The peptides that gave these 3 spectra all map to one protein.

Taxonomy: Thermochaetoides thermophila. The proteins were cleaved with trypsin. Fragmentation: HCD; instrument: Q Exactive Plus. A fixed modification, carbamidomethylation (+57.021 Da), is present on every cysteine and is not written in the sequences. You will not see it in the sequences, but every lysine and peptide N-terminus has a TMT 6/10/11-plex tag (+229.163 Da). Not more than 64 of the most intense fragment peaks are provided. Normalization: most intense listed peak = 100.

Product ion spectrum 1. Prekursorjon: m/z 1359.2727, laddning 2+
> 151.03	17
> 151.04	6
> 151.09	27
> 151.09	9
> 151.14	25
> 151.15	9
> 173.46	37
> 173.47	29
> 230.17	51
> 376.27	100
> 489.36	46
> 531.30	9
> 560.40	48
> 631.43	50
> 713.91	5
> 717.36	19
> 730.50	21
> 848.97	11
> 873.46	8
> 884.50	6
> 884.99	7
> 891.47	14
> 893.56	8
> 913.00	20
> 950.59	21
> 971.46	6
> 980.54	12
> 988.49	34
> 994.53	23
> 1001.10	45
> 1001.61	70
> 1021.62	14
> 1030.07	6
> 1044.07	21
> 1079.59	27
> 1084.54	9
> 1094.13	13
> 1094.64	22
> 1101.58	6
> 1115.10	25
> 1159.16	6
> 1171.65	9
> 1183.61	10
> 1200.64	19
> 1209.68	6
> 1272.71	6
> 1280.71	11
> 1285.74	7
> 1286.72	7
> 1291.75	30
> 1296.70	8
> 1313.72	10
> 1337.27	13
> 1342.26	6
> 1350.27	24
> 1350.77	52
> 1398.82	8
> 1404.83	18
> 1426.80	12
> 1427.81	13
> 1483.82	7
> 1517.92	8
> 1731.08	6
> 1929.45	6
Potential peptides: {"ATEADRDLVIIGGGVAGYVAAIK": "90%"}
Peak annotations: 230.17 = intact tag, 376.27 = y1, 489.36 = y2, 531.30 = b3, 560.40 = y3, 631.43 = y4, 713.91 = b11++, 717.36 = b5, 730.50 = y5, 848.97 = b15++, 873.46 = b6, 884.50 = b16++, 884.99 = b16++ M+1, 893.56 = y6, 913.00 = b17++, 950.59 = y7, 971.46 = b7-NH3, 988.49 = b7, 994.53 = b18++, 1001.10 = y18++, 1001.61 = y18++ M+1, 1021.62 = y8, 1044.07 = b19++, 1079.59 = b20++, 1084.54 = b8-NH3, 1094.13 = y20++, 1094.64 = y20++ M+1, 1101.58 = b8, 1115.10 = b21++, 1171.65 = b22++, 1183.61 = b9-NH3, 1200.64 = b9, 1285.74 = a10, 1291.75 = y12, 1296.70 = b10-NH3, 1313.72 = b10, 1350.27 = precursor-H2O++, 1350.77 = precursor-NH3++, 1398.82 = a11, 1404.83 = y13, 1426.80 = b11, 1427.81 = b11 M+1, 1483.82 = b12, 1517.92 = y14

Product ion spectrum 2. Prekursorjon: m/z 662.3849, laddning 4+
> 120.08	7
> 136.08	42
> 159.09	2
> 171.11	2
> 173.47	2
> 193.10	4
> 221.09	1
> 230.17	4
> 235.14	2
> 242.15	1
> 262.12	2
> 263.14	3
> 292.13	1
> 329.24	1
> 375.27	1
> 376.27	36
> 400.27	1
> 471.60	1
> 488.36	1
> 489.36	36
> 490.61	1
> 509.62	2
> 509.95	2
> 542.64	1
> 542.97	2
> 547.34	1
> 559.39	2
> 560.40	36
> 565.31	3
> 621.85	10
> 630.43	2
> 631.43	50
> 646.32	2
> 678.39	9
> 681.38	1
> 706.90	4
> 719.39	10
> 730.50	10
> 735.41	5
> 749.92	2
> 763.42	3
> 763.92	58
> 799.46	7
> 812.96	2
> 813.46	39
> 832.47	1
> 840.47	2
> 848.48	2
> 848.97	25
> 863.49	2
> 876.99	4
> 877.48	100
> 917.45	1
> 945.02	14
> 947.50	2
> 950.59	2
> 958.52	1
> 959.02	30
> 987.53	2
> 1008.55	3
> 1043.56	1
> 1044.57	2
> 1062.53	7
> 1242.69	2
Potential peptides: {"TEADRDLVIIGGGVAGYVAAIK": "99%"}
Peak annotations: 136.08 = immonium Y, 171.11 = internal IG, 193.10 = internal GY-CO, 221.09 = internal GY, 230.17 = intact tag, 235.14 = internal YV-CO, 242.15 = internal VAA, 263.14 = internal YV, 292.13 = internal AGY, 376.27 = y1, 489.36 = y2, 560.40 = y3, 565.31 = b8++, 621.85 = b9++, 631.43 = y4, 646.32 = b4, 678.39 = b10++, 706.90 = b11++, 730.50 = y5, 735.41 = b12++, 763.92 = b13++, 813.46 = b14++, 840.47 = b15-NH3++, 848.97 = b15++, 877.48 = b16++, 917.45 = b6, 950.59 = y7, 959.02 = b17++, 1008.55 = b18++, 1242.69 = b9

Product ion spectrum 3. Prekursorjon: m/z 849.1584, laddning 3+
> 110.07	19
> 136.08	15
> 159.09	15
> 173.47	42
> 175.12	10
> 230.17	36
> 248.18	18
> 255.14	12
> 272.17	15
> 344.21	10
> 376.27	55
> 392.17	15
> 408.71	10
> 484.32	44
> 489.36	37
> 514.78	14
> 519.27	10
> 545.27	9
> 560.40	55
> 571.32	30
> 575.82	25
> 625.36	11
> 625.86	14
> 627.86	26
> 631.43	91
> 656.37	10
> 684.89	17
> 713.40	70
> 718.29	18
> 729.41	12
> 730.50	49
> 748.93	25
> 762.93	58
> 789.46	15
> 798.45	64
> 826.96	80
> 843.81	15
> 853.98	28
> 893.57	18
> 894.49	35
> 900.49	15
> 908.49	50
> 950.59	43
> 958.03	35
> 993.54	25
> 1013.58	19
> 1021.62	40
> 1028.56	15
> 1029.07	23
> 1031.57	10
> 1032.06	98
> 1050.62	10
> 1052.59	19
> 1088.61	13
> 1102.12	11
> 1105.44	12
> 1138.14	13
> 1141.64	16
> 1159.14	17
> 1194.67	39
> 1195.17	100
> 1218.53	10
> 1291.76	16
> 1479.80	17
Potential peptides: {"EADRDLVIIGGGVAGYVAAIK": "98%"}
Peak annotations: 136.08 = immonium Y, 230.17 = intact tag, 376.27 = y1, 408.71 = b5++, 489.36 = y2, 514.78 = b7++, 545.27 = b3, 560.40 = y3, 571.32 = b8++, 627.86 = b9++, 631.43 = y4, 656.37 = b10++, 684.89 = b11++, 713.40 = b12++, 730.50 = y5, 762.93 = b13++, 798.45 = b14++, 826.96 = b15++, 893.57 = y6, 908.49 = b16++, 950.59 = y7, 958.03 = b17++, 993.54 = b18++, 1021.62 = y8, 1028.56 = b7, 1029.07 = b19++, 1141.64 = b8, 1291.76 = y12

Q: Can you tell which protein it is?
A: Dihydrolipoamide dehydrogenase (CTHT_0048590, G0SB20, Chaetomium thermophilum).

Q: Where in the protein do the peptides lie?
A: ATEADRDLVIIGGGVAGYVAAIK (35-57), TEADRDLVIIGGGVAGYVAAIK (36-57), EADRDLVIIGGGVAGYVAAIK (37-57).

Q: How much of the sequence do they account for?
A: Sequence coverage is 5% (23 of 504 residues).